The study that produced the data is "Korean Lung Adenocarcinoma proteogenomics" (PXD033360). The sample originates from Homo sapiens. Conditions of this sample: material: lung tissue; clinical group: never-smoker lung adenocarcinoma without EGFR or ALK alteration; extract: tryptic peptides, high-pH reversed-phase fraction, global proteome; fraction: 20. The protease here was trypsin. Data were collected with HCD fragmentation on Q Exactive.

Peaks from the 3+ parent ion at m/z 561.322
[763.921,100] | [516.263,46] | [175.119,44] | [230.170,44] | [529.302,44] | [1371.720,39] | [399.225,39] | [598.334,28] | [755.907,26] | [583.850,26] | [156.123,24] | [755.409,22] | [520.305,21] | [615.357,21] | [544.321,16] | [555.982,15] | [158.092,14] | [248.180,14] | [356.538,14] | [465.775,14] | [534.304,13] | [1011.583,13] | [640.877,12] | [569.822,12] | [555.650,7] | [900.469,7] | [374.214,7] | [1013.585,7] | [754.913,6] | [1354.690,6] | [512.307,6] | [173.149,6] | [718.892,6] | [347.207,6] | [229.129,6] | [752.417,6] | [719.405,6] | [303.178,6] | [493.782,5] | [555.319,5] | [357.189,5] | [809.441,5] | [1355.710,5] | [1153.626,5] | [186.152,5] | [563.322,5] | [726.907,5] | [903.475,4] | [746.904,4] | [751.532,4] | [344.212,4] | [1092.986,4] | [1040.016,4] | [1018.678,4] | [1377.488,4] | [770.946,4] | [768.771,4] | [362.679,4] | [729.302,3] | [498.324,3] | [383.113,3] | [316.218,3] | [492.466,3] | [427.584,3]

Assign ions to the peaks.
{"y1 +R": 175.119, "y3 +GA": 303.178, "y4 +A": 374.214, "y6 +GL": 544.321, "y7 +A": 615.357, "y8 +H": 752.417, "y9 +G": 809.441, "y10^2+ +K(+229.16)": 583.850, "b1 +(+229.16)-N": 344.212, "b3 +GD": 516.263, "b5^2+ +K(+229.16)G": 465.775, "b6^2+ +H": 534.304, "b7^2+ +A": 569.822, "b8^2+ +G": 598.334, "y1-17": 158.092, "y2-17": 229.129, "y4-17": 357.189, "a1": 316.218, "prec-18^3+": 555.319, "prec-17^3+": 555.650, "whole tag": 230.170}

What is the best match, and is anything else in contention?
(+229.16)-NGDK(+229.16)GHAGLAGAR
Estimated probability: 0.99